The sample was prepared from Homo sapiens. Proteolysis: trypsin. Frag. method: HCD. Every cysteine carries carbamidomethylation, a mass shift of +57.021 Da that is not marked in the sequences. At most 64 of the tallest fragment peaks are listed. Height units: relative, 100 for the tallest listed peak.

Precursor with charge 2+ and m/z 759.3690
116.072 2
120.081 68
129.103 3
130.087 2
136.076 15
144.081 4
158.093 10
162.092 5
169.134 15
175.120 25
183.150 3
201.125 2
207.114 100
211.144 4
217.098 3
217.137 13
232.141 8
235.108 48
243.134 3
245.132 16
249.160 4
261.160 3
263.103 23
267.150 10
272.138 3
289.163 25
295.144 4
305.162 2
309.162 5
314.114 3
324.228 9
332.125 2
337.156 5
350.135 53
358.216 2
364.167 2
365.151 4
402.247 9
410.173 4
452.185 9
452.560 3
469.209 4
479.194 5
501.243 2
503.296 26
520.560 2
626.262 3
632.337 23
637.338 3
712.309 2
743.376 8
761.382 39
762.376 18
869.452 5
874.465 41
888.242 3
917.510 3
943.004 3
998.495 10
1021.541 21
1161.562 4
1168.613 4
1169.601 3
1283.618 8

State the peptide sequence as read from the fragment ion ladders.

Precursor at m/z 759.3690 and 2+, hence neutral mass 1516.723 Da.

Series: y; read from: C-terminus; start: water plus a proton (19.018):
y1 175.120: +156.102 = R
y2 232.141: +57.021 = G
y3 289.163: +57.022 = G
y4 402.247: +113.084 = L/I
y5 503.296: +101.049 = T
y6 632.337: +129.041 = E
y7 761.382: +129.045 = E
y8 874.465: +113.083 = L/I
y9 1021.541: +147.076 = F
y10 1168.613: +147.072 = F
From the last y ion up to MH+: 349.12 = a stretch of undetermined residues

b ions in order from the N-terminus, measured from a proton (1.007):
b2 235.108: +234.101 = a gap consistent with A + Y, or F + S, or H + P
b3 350.135: +115.027 = D

From these steps alone: <gap 234.101>DFFLEETLGGR. L is written for L/I.

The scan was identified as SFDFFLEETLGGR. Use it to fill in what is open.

The gap of 234.101 is SF, calculated 234.100.
Calculated mass 1516.720 Da; observed 1516.723 Da.

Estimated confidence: 0.99
Assigned peaks: 120.08 F immonium; 158.09 y1-NH3+; 175.12 y1+; 207.11 a2+; 217.10 b2-H2O+; 232.14 y2+; 235.11 b2+; 243.13 internal LE; 261.16 internal FL; 263.10 internal FD; 267.15 internal FF-CO; 272.14 y3-NH3+; 289.16 y3+; 295.14 internal FF; 332.13 b3-H2O+; 350.14 b3+; 402.25 y4+; 410.17 internal FDF; 479.19 b4-H2O+; 503.30 y5+; 626.26 b5-H2O+; 632.34 y6+; 743.38 y7-H2O+; 761.38 y7+; 874.47 y8+; 1021.54 y9+; 1168.61 y10+; 1283.62 y11+